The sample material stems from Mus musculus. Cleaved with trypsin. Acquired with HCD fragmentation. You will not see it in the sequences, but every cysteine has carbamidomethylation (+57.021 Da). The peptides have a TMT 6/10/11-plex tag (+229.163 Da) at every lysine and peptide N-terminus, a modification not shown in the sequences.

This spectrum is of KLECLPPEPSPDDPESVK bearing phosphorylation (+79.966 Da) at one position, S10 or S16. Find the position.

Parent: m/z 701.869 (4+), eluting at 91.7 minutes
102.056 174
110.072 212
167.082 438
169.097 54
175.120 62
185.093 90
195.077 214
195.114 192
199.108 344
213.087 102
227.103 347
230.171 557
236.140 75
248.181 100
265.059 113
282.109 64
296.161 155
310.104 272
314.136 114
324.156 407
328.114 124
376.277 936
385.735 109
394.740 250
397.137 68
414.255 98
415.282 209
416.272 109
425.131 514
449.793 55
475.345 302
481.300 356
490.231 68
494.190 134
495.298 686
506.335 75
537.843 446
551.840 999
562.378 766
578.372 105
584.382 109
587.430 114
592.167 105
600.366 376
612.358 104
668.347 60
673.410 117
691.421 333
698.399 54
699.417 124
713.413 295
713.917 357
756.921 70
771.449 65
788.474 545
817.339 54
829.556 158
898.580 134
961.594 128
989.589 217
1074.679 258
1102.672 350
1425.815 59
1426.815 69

For y3 at 562.378, y4 at 691.421 and y5 at 788.474, S10 gives a match and placement on S16 gives none. The modification is located at S10, i.e. KLECLPPEPS[+79.9663]PDDPESVK.

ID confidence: very strong, 99%
Labelled peaks: y1 (376.277) | y2 (475.345) | y3 (562.378) | y4 (691.421) | y5 (788.474) | y5^2+ (394.740) | b1 (587.430) | b3 (829.556) | b3^2+ (415.282) | b4 (989.589) | b4^2+ (495.298) | b5 (1102.672) | b5^2+ (551.840) | b6^2+ (600.366) | b8 (1425.815) | b8^2+ (713.413) | y4-H2O (673.410) | y5-NH3 (771.449) | y5-H2O^2+ (385.735) | a4 (961.594) | a5 (1074.679) | int. PD-CO (185.093) | int. PP (195.114) | int. PE-CO (199.108) | int. PD (213.087) | int. PE (227.103) | int. PS[+79.9663] (265.059) | int. PES (314.136) | int. PPE (324.156) | int. PDD (328.114) | int. PS[+79.9663]PDD (592.167) | Imm-E (102.056) | whole tag (230.171) | b8^2+ isotope (713.917) | b8 isotope (1426.815)